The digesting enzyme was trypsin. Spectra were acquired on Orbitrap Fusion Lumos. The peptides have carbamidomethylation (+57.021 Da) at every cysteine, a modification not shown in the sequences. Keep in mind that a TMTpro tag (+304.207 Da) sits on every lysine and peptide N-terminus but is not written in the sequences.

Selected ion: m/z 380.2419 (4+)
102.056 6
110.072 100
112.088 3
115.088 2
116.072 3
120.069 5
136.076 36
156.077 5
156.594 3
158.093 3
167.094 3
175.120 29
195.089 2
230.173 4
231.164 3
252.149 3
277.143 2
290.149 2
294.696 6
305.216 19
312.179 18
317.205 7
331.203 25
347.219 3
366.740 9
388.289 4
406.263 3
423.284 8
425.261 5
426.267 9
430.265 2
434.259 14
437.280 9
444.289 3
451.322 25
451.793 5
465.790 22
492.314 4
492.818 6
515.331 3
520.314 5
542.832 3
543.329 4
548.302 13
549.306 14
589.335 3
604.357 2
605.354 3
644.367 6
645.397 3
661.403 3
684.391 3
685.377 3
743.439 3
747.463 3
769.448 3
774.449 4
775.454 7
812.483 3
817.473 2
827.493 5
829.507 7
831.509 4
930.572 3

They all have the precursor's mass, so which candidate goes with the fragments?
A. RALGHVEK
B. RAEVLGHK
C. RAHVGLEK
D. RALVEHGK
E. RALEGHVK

Best fit: B

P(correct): 0.95
Fragment assignments: 102.056 -> immonium E | 110.072 -> immonium H | 112.088 -> immonium R-NH3 | 167.094 -> internal GH-CO | 195.089 -> internal GH | 231.164 -> b1(2+) | 294.696 -> y2(2+) | 305.216 -> cleaved tag | 331.203 -> b3(2+) | 437.280 -> b5(2+) | 451.322 -> y1 | 465.790 -> b6(2+) | 515.331 -> b2-NH3 | 520.314 -> y7-H2O(2+) | 644.367 -> b3-NH3 | 645.397 -> y3 | 661.403 -> b3 | 743.439 -> b4-NH3 | 930.572 -> b6